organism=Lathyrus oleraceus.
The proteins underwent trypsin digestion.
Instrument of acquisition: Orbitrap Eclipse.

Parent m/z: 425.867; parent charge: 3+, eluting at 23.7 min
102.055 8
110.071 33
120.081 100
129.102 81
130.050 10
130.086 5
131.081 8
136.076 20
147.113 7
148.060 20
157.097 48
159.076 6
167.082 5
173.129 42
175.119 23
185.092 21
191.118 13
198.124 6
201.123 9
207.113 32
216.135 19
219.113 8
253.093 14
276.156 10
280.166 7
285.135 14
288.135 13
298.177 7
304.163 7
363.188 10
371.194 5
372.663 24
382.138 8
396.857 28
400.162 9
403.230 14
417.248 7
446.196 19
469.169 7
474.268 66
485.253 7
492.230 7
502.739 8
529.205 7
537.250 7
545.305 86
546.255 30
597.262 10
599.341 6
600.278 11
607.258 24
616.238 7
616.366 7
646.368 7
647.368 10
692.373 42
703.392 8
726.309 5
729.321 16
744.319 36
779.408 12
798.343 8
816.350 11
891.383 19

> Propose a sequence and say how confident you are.
SPSLFHDESKE - 99%

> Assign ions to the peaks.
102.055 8 immonium E
110.071 33 immonium H
120.081 100 immonium F
129.102 81 n/a
130.050 10 y1-H2O+
130.086 5 n/a
131.081 8 n/a
136.076 20 n/a
147.113 7 n/a
148.060 20 y1+
157.097 48 a2+
159.076 6 n/a
167.082 5 b2-H2O+
173.129 42 n/a
175.119 23 n/a
185.092 21 b2+
191.118 13 n/a
198.124 6 n/a
201.123 9 n/a
207.113 32 n/a
216.135 19 n/a
219.113 8 n/a
253.093 14 n/a
276.156 10 y2+
280.166 7 int PSL-H2O
285.135 14 n/a
288.135 13 n/a
298.177 7 int PSL
304.163 7 n/a
363.188 10 y3+
371.194 5 n/a
372.663 24 y6++
382.138 8 int HDE
396.857 28 y10+++
400.162 9 int FHD
403.230 14 n/a
417.248 7 n/a
446.196 19 y7++
469.169 7 int HDES
474.268 66 n/a
485.253 7 int SLFH
492.230 7 y4+
502.739 8 y8++
529.205 7 int FHDE
537.250 7 y9-H2O++
545.305 86 n/a
546.255 30 y9++
597.262 10 n/a
599.341 6 n/a
600.278 11 n/a
607.258 24 y5+
616.238 7 n/a
616.366 7 n/a
646.368 7 n/a
647.368 10 n/a
692.373 42 n/a
703.392 8 n/a
726.309 5 y6-H2O+
729.321 16 n/a
744.319 36 y6+
779.408 12 n/a
798.343 8 n/a
816.350 11 n/a
891.383 19 y7+
Probably co-isolated: ASFAAVER [z=2] - b2+ 159.076, y1+ 175.119, y2+ 304.163, y3+ 403.230, y4+ 474.268, y5+ 545.305, y6+ 692.373, y7+ 779.408